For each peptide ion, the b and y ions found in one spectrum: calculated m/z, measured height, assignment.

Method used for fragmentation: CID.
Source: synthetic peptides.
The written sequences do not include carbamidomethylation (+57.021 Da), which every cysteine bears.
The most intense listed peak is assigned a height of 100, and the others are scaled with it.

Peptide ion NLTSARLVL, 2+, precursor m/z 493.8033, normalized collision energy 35
```
228.134 ... 19 (b2),
231.170 ... 2 (y2),
329.182 ... 8 (b3),
378.722 ... 10 (b7^2+),
380.240 ... 1 (y7^2+),
416.214 ... 10 (b4),
428.256 ... 100 (b8^2+),
436.782 ... 4 (y8^2+),
487.251 ... 3 (b5),
500.355 ... 1 (y4),
571.393 ... 5 (y5),
643.352 ... 3 (b6),
658.425 ... 19 (y6),
756.436 ... 12 (b7),
759.472 ... 55 (y7),
855.505 ... 26 (b8)
```

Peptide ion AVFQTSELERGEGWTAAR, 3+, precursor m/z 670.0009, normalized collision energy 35
```
317.193 ... 3 (y3),
318.181 ... 5 (b3),
418.241 ... 10 (y4),
446.240 ... 3 (b4),
502.257 ... 12 (y9^2+),
547.287 ... 8 (b5),
566.778 ... 8 (y10^2+),
581.299 ... 14 (b10^2+),
604.320 ... 7 (y5),
609.809 ... 5 (b11^2+),
623.320 ... 12 (y11^2+),
634.320 ... 8 (b6),
661.342 ... 49 (y6),
687.842 ... 6 (y12^2+),
702.841 ... 6 (b13^2+),
731.358 ... 31 (y13^2+),
763.362 ... 2 (b7),
781.882 ... 58 (y14^2+),
790.384 ... 3 (y7),
795.881 ... 12 (b14^2+),
845.911 ... 36 (y15^2+),
847.406 ... 20 (y8),
876.446 ... 3 (b8),
917.442 ... 3 (b17^2+),
919.445 ... 100 (y16^2+),
1005.489 ... 3 (b9)
```

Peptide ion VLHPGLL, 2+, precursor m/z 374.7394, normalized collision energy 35
```
132.102 ... 26 (y1),
213.160 ... 8 (b2),
245.186 ... 5 (y2),
268.663 ... 2 (y5^2+),
302.207 ... 2 (y3),
309.192 ... 13 (b6^2+),
325.205 ... 1 (y6^2+),
350.219 ... 55 (b3),
399.260 ... 57 (y4),
504.293 ... 6 (b5),
536.319 ... 23 (y5),
617.377 ... 100 (b6),
649.403 ... 12 (y6)
```

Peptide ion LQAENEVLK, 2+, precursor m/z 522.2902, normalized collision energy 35
```
242.150 ... 31 (b2),
260.197 ... 3 (y2),
313.187 ... 5 (b3),
359.265 ... 2 (y3),
442.230 ... 2 (b4),
465.748 ... 10 (y8^2+),
488.308 ... 2 (y4),
602.351 ... 5 (y5),
731.393 ... 12 (y6),
784.384 ... 2 (b7),
802.430 ... 100 (y7),
897.468 ... 3 (b8),
930.489 ... 1 (y8)
```

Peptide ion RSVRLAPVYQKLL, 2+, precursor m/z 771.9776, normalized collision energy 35
```
343.209 ... 1 (b3),
373.281 ... 3 (y3),
382.239 ... 2 (y6^2+),
440.280 ... 2 (b8^2+),
499.310 ... 4 (b4),
521.811 ... 5 (b9^2+),
585.841 ... 9 (b10^2+),
612.394 ... 2 (b5),
650.411 ... 100 (y11^2+),
664.403 ... 2 (y5),
683.431 ... 8 (b6),
693.927 ... 2 (y12^2+),
706.430 ... 40 (b12^2+),
763.471 ... 27 (y6),
860.524 ... 4 (y7),
879.552 ... 3 (b8),
931.561 ... 3 (y8),
1042.616 ... 3 (b9),
1044.645 ... 2 (y9),
1170.674 ... 4 (b10),
1299.815 ... 2 (y11),
1386.847 ... 5 (y12)
```

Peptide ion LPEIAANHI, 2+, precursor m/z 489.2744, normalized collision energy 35
```
211.144 ... 6 (b2),
263.143 ... 1 (y5^2+),
269.161 ... 2 (y2),
340.187 ... 11 (b3),
383.204 ... 4 (y3),
423.727 ... 28 (b8^2+),
432.732 ... 100 (y8^2+),
453.271 ... 7 (b4),
454.241 ... 12 (y4),
524.308 ... 3 (b5),
525.278 ... 23 (y5),
638.362 ... 13 (y6),
709.388 ... 3 (b7),
767.405 ... 14 (y7),
846.447 ... 4 (b8),
864.457 ... 5 (y8)
```